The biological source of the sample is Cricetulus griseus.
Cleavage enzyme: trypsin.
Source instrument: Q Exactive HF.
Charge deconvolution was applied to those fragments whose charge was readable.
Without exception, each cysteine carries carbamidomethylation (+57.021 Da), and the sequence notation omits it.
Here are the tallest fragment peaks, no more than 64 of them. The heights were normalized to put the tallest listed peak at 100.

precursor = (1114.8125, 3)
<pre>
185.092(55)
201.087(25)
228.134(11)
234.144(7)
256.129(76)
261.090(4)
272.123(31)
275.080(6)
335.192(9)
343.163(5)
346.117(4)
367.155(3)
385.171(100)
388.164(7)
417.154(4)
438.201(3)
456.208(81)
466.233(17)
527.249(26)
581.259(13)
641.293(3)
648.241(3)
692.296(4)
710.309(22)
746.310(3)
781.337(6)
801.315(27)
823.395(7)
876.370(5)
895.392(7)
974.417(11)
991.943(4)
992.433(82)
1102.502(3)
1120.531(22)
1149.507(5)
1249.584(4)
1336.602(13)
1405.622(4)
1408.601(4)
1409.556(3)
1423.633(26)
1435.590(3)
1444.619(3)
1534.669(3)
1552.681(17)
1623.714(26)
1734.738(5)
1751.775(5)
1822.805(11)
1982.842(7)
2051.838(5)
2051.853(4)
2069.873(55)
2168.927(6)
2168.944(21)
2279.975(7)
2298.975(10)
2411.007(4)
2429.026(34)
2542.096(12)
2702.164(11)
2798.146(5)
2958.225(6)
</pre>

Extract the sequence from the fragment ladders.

The precursor's neutral mass is 3341.416 Da, given m/z 1114.8125 and charge 3+.

Start at 19.018 (water plus a proton) and follow the y series from the C-terminus:
y2 234.144: +215.126 = a gap that fits K + S (order open)
y3 335.192: +101.048 = T
y4 466.233: +131.041 = M
y5 581.259: +115.026 = D
y6 710.309: +129.050 = E
y7 781.337: +71.028 = A
y9 992.433: +211.096 = a gap that fits N + P (order open)
y10 1120.531: +128.098 = K
y11 1249.584: +129.053 = E
y12 1336.602: +87.018 = S
y13 1423.633: +87.031 = S
y14 1552.681: +129.048 = E
y15 1623.714: +71.033 = A
y16 1751.775: +128.061 = Q
y17 1822.805: +71.030 = A
y18 1982.842: +160.037 = C(+57.02)
y19 2069.873: +87.031 = S
y20 2168.944: +99.071 = V
y22 2429.026: +260.082 = a gap that fits E + M (order open)
y23 2542.096: +113.070 = L/I
y? 2958.225: +416.129 = unidentified residues
Between the last y ion and the whole peptide (MH+): 384.20 = unidentified residues

b ladder (N-terminus first), start = proton (1.007):
b2 185.092: +184.085 = a gap that fits P + S (order open)
b3 256.129: +71.037 = A
b4 385.171: +129.042 = E
b5 456.208: +71.037 = A
b6 527.249: +71.041 = A
b7 641.293: +114.044 = N
b8 801.315: +160.022 = C(+57.02)

These singly charged ions give only part of the sequence: <gap 184.085>AEAANCL<gap 260.082>VSCAQAESSEK<gap 211.096>AEDMT<gap 215.126>. Each L may be isoleucine.

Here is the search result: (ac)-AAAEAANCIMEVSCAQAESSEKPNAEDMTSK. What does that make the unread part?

(ac)-AA accounts for the 184.085 gap (calc. 184.085).
ME accounts for the 260.082 gap (calc. 260.083).
PN accounts for the 211.096 gap (calc. 211.096).
SK accounts for the 215.126 gap (calc. 215.127).
Peptide mass: 3341.416 Da (calculated).

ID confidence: confident
Annotated peaks:
  234.144 y2
  335.192 y3
  466.233 y4
  581.259 y5
  710.309 y6
  781.337 y7
  992.433 y9
  1120.531 y10
  1249.584 y11
  1336.602 y12
  1423.633 y13
  1552.681 y14
  1623.714 y15
  1751.775 y16
  1822.805 y17
  1982.842 y18
  2069.873 y19
  2168.944 y20
  1149.507 y21^2+
  2429.026 y22
  2542.096 y23
  2702.164 y24
  1408.601 y25^2+
  2958.225 y27
  185.092 b2
  256.129 b3
  385.171 b4
  456.208 b5
  527.249 b6
  641.293 b7
  801.315 b8
  692.296 y6-H2O
  974.417 y9-H2O
  1405.622 y13-H2O
  1534.669 y14-H2O
  1734.738 y16-NH3
  2051.853 y19-H2O
  2279.975 y21-H2O
  2411.007 y22-H2O
  2798.146 y25-H2O
  1435.590 y26-NH3^2+
  438.201 b5-H2O
  228.134 a3
  201.087 internal AE
  261.090 internal ME
  272.123 internal AAE
  275.080 internal NC
  343.163 internal AAEA
  346.117 internal ANC
  388.164 internal NCI
  417.154 internal AANC